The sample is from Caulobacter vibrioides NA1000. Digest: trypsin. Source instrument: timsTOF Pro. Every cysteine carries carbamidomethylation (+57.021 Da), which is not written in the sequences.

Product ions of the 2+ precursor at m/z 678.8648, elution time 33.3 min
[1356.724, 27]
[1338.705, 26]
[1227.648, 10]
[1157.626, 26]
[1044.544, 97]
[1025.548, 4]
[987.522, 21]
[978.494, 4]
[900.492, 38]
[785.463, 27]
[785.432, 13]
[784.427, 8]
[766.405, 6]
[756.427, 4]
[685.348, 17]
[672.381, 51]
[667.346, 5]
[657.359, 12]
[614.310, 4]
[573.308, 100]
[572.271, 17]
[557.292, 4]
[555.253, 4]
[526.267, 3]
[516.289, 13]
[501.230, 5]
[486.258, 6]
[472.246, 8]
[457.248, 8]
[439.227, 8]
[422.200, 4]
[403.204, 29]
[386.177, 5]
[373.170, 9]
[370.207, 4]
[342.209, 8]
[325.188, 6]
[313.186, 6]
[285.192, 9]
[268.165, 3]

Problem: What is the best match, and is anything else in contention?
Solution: AGALGSDLVGINNR (99%)

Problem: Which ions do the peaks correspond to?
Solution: 573.31 [y5], 1044.54 [y10], 672.38 [y6], 900.49 [y8], 403.20 [y3], 785.46 [y7], 1356.72 [parent], 1157.63 [y11], 987.52 [y9], 572.27 [b7], 685.35 [b8], 516.29 [y4], 657.36 [a8], 373.17 [internal-LGSD], 285.19 [a4], 439.23 [b6-H2O], 457.25 [b6], 784.43 [b9], 313.19 [b4], 766.41 [b9-H2O], 667.35 [b8-H2O], 386.18 [y3-NH3], 370.21 [b5], 756.43 [a9]